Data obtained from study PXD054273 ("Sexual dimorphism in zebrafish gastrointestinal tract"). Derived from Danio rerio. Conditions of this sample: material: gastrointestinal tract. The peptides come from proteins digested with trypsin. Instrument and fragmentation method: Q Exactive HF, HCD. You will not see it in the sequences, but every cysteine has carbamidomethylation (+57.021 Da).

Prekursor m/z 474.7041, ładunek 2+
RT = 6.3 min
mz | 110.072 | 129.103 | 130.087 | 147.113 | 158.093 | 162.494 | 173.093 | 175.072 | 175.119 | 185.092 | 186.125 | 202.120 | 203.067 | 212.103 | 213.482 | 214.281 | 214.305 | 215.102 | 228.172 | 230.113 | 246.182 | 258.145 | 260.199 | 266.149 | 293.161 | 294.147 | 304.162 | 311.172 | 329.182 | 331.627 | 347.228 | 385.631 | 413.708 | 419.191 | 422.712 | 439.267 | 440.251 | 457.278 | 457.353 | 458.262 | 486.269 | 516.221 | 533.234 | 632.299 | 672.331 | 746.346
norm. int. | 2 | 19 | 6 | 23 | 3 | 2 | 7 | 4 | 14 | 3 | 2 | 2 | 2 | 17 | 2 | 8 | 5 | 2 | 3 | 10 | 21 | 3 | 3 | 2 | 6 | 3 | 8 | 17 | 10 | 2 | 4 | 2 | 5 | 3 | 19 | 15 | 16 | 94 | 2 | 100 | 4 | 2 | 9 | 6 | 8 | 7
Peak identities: y1 +R (175.12); y2 +E (304.16); y3 +D (419.19); y4 +N (533.23); y5 +V (632.30); y6 +N (746.35); b2 +DS (203.07); y1-NH3 (158.09); a2 (175.07)
Likeliest peptide: DSNVNDER
Confidence in the match: 90%
Runners-up: none found
Monoisotopic mass: 947.3945 Da | Precursor error: -0.8 ppm | Share of listed intensity explained: 11% | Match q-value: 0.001 | Source protein: Phosphoacetylglucosamine mutase (pgm3, Q5XFY0) | Organism: Danio rerio | Observed mass: 947.394 Da | Stretches of unproven order: D1-S2